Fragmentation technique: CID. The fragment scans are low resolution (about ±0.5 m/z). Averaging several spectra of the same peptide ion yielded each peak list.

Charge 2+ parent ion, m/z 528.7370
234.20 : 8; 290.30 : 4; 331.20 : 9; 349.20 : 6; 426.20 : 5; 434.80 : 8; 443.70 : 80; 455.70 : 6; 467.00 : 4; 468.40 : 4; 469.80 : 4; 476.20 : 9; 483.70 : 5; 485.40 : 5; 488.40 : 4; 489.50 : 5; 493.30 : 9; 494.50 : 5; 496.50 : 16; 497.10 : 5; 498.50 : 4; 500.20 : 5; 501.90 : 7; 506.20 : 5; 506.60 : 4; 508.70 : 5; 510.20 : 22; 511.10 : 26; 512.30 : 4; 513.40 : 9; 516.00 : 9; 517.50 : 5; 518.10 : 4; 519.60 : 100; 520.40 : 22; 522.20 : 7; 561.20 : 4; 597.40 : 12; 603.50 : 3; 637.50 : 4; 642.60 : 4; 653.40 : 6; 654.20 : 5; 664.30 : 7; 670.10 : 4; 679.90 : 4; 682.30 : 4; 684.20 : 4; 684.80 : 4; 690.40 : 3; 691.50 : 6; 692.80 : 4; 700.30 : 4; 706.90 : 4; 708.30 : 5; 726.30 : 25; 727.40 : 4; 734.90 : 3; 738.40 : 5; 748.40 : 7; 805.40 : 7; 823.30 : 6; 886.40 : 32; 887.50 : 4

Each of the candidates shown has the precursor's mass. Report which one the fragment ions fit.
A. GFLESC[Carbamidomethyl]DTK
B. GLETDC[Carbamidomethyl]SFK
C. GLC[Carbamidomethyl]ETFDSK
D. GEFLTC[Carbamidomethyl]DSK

Result: C, GLC[Carbamidomethyl]ETFDSK.

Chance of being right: 99%
Ions assigned:
519.60 → parent-H2O²⁺
443.70 → y7²⁺
886.40 → y7
726.30 → y6
597.40 → y5
331.20 → b3
234.20 → y2
805.40 → b7-H2O
349.20 → y3
823.30 → b7
708.30 → b6
727.40 → y6 isotope
887.50 → y7 isotope
561.20 → b5
690.40 → b6-H2O